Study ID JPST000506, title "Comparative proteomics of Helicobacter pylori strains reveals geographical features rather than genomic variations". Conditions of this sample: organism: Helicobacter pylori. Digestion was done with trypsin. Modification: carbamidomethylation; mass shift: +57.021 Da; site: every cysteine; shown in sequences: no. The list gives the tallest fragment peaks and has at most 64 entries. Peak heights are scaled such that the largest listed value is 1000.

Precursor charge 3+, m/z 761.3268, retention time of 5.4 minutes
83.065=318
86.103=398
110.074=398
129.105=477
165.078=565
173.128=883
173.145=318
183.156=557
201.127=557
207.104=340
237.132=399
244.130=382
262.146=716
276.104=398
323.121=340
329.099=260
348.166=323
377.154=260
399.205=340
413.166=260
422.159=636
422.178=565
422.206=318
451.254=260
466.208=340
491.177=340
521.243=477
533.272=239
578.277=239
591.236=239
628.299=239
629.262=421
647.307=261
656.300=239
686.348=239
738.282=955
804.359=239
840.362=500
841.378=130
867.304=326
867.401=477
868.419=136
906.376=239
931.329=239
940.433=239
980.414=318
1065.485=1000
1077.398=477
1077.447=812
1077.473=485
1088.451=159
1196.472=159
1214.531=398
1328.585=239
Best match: SIM(ox)QTYDVNHPLECGVCDK [very strong]
Mods: oxidation on M3 | Monoisotopic mass: 2280.9813 Da | Mass error: -10.0 ppm | Intensity explained: 41% | Backbone bonds with an ion: 12 of 18 | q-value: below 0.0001 | Order not fixed by the main ion series: S1-I2, Q4-V8, D18-K19
Fragment annotation: immonium H (110.074); y(1)-H2O (129.105); a(2) (173.128); b(2) (201.127); y(2)-H2O (244.130); y(2) (262.146); b(3) (348.166); internal M(ox)QT (377.154); y(3) (422.178); internal DVNH (466.208); y(4) (521.243); y(5) (578.277); y(11)-NH3++ (656.300); y(6) (738.282); y(7) (867.304); y(8) (980.414); y(9) (1077.473); y(10)-H2O (1196.472); y(10) (1214.531); y(11) (1328.585)